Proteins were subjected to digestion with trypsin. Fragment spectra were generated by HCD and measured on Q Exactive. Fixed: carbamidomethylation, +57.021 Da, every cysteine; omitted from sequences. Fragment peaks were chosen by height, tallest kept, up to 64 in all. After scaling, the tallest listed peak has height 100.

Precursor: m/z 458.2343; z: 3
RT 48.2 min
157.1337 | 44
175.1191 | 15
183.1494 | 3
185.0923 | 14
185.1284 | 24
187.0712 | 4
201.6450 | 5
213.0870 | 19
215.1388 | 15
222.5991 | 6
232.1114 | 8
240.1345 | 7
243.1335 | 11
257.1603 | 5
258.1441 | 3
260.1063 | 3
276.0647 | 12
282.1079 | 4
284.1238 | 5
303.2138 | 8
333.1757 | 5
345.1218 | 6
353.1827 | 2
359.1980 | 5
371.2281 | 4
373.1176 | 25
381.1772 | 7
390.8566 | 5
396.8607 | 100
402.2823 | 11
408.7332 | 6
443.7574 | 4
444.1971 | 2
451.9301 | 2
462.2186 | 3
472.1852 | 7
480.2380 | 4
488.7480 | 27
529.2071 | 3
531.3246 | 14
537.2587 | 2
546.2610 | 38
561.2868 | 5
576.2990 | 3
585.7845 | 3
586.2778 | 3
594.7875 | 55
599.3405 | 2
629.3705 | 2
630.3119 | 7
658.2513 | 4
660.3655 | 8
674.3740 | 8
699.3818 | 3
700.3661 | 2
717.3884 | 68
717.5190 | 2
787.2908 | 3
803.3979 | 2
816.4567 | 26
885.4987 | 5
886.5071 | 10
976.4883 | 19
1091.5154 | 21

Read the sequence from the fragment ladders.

Charge 3+ and m/z 458.2343 put the neutral mass of the precursor at 1371.681 Da.

y ions: C-terminus first, starting mass water plus a proton (19.018):
y1 175.1191: +156.1013 = R
y2 303.2138: +128.0947 = K
y3 402.2823: +99.0685 = V
y4 531.3246: +129.0423 = E
y5 660.3655: +129.0409 = E
y6 717.3884: +57.0229 = G
y7 816.4567: +99.0683 = V
y8 976.4883: +160.0316 = C(+57.02)
y9 1091.5154: +115.0271 = D
Beyond the last y ion, up to the whole peptide (MH+): 281.17 = a stretch that the mass alone does not identify

Sequence with mass gaps: (281.17 Da)DCVGEEVKR.

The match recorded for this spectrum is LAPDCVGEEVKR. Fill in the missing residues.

281.17: LAP, 281.174 by calculation
The peptide's calculated mass is 1371.682 Da.

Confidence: 0.99
Ion assignments:
* 157.13 = a2
* 175.12 = y1
* 185.09 = int. PD-28
* 185.13 = b2
* 187.07 = int. GE
* 201.65 = y3(2+)
* 213.09 = int. PD
* 232.11 = int. CV-28
* 257.16 = y4-18(2+)
* 260.11 = int. CV
* 276.06 = int. DC
* 284.12 = int. APD
* 303.21 = y2
* 359.20 = y6(2+)
* 373.12 = int. PDC
* 396.86 = y10(3+)
* 402.28 = y3
* 408.73 = y7(2+)
* 472.19 = int. PDCV
* 480.24 = y8-17(2+)
* 488.75 = y8(2+)
* 529.21 = int. PDCVG
* 531.32 = y4
* 537.26 = y9-18(2+)
* 546.26 = y9(2+)
* 585.78 = y10-18(2+)
* 586.28 = y10-17(2+)
* 594.79 = y10(2+)
* 630.31 = y11(2+)
* 658.25 = int. PDCVGE
* 660.37 = y5
* 699.38 = y6-18
* 700.37 = y6-17
* 717.39 = y6
* 816.46 = y7
* 976.49 = y8
* 1091.52 = y9
Probable second peptide in the scan: IEKLPIVDKEGK/3 at m/z 456.94, with b2 243.13, y3 333.18, b3 371.23, y5 576.30, y8 885.50